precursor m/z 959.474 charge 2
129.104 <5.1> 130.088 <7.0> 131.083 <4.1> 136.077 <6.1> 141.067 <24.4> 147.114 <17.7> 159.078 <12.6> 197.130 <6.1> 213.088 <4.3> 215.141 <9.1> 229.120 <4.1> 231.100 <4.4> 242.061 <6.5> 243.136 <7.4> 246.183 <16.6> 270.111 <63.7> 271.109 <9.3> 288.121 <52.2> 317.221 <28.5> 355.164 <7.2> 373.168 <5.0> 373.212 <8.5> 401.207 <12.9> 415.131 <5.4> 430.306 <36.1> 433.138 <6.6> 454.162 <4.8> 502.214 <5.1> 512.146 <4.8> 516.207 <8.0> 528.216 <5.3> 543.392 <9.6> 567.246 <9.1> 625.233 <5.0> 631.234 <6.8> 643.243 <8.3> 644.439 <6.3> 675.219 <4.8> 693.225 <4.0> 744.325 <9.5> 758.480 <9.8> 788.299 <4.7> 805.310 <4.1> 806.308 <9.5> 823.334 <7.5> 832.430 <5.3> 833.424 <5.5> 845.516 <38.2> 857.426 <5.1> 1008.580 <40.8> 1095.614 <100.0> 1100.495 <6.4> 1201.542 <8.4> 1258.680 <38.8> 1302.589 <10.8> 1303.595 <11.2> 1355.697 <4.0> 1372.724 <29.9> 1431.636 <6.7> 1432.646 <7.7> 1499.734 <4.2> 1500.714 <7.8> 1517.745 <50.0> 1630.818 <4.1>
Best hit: (+42.01)-TEIC(+57.02)NYSYSNTILAVK
Reliability: fairly high
Chemical formula: C84H132N20O29S
Calculated monoisotopic mass: 1916.9190 Da
Intensity explained: 51%
Species: Homo sapiens
Measured neutral mass: 1916.933 Da
Fragment matches: 147.114 (y1), 246.183 (y2), 317.221 (y3), 430.306 (y4), 543.392 (y5), 644.439 (y6), 758.480 (y7), 845.516 (y8), 1008.580 (y9), 1095.614 (y10), 1258.680 (y11), 1372.724 (y12), 823.334 (b6), 129.104 (y1-H2O), 130.088 (y1-NH3), 1355.697 (y12-NH3), 528.216 (b4-H2O), 643.243 (b5-NH3), 806.308 (b6-NH3), 197.130 (TI-H2O internal), 215.141 (TI internal), 243.136 (EI internal), 136.077 (Y immonium)

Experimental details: Material from Homo sapiens was analysed. Fragmentation used: HCD.